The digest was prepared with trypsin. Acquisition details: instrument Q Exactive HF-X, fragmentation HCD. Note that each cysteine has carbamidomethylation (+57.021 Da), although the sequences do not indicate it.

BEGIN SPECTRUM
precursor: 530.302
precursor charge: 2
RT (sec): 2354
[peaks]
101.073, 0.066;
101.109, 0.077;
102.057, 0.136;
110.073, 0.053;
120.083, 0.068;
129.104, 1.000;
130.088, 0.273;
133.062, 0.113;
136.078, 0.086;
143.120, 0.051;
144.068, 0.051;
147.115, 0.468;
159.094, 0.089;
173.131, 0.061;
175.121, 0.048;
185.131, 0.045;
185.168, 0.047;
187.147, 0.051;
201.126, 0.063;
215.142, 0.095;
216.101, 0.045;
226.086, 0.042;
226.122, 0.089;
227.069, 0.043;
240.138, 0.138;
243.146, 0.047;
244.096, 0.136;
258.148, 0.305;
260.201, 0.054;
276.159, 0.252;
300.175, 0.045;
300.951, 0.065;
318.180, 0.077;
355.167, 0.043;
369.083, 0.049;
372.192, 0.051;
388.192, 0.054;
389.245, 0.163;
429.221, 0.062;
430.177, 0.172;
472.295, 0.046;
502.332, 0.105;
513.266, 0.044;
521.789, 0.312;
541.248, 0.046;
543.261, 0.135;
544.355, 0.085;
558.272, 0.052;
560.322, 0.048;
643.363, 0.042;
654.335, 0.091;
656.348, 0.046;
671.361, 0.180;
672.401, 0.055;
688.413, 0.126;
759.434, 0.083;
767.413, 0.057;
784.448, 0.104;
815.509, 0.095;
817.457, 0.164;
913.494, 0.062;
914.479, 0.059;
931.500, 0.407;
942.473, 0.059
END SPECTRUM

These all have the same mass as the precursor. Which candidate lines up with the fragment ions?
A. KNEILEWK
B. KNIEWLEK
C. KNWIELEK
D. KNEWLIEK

Which one? D, KNEWLIEK.

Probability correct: 99%
Fragment ions: 101.11 = a(1)+ | 102.06 = imm E | 129.10 = y(1)-H2O+ | 130.09 = y(1)-NH3+ | 147.12 = y(1)+ | 159.09 = imm W | 216.10 = internal-NE-CO | 226.09 = internal-NE-H2O | 226.12 = b(2)-NH3+ | 243.15 = b(2)+ | 244.10 = internal-NE | 258.15 = y(2)-H2O+ | 276.16 = y(2)+ | 300.18 = internal-WL | 355.17 = b(3)-NH3+ | 372.19 = b(3)+ | 389.25 = y(3)+ | 429.22 = internal-EWL | 430.18 = internal-NEW | 502.33 = y(4)+ | 521.79 = precursor-NH3++ | 541.25 = b(4)-NH3+ | 543.26 = internal-NEWL | 558.27 = b(4)+ | 643.36 = a(5)+ | 654.34 = b(5)-NH3+ | 671.36 = b(5)+ | 688.41 = y(5)+ | 767.41 = b(6)-NH3+ | 784.45 = b(6)+ | 817.46 = y(6)+ | 913.49 = b(7)+ | 914.48 = y(7)-NH3+ | 931.50 = y(7)+